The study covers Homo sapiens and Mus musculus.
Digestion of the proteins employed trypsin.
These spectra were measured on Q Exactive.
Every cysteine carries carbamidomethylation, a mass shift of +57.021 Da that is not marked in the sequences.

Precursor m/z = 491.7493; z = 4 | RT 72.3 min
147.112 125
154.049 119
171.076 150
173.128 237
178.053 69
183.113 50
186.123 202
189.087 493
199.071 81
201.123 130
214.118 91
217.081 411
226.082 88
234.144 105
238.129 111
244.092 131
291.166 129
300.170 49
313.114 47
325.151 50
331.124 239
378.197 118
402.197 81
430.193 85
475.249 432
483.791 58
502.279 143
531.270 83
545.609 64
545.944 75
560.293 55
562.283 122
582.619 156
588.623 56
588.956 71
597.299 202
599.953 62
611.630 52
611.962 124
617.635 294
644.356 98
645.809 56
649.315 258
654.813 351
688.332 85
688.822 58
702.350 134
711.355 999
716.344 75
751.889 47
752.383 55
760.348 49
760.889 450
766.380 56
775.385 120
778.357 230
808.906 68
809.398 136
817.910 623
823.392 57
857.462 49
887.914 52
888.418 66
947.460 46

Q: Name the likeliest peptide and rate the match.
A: LSENVIDRMKESSPSGSK
P(correct): 99%
Also possible: none

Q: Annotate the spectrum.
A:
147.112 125 y1
154.049 119 n/a
171.076 150 n/a
173.128 237 a2
178.053 69 n/a
183.113 50 b2-H2O
186.123 202 NV-CO internal
189.087 493 SE-CO internal
199.071 81 SE-H2O internal
201.123 130 b2
214.118 91 NV internal
217.081 411 SE internal
226.082 88 EN-H2O internal
234.144 105 y2
238.129 111 y5++
244.092 131 EN internal
291.166 129 y3
300.170 49 n/a
313.114 47 SEN-H2O internal
325.151 50 n/a
331.124 239 SEN internal
378.197 118 y4
402.197 81 n/a
430.193 85 SENV internal
475.249 432 y5
483.791 58 n/a
502.279 143 n/a
531.270 83 DRMK internal
545.609 64 y15+++
545.944 75 y15+++ 13C
560.293 55 n/a
562.283 122 y6
582.619 156 n/a
588.623 56 y16+++
588.956 71 y16+++ 13C
597.299 202 y11++
599.953 62 n/a
611.630 52 n/a
611.962 124 n/a
617.635 294 y17+++
644.356 98 n/a
645.809 56 y12-H2O++
649.315 258 y7
654.813 351 y12++
688.332 85 n/a
688.822 58 n/a
702.350 134 y13-H2O++
711.355 999 y13++
716.344 75 n/a
751.889 47 y14-H2O++
752.383 55 n/a
760.348 49 y8-H2O
760.889 450 y14++
766.380 56 n/a
775.385 120 n/a
778.357 230 y8
808.906 68 y15-H2O++
809.398 136 y15-NH3++
817.910 623 y15++
823.392 57 n/a
857.462 49 n/a
887.914 52 n/a
888.418 66 n/a
947.460 46 n/a

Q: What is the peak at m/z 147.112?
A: The identity of the m/z 147.112 peak is y1: the last residue (K), charge 1+.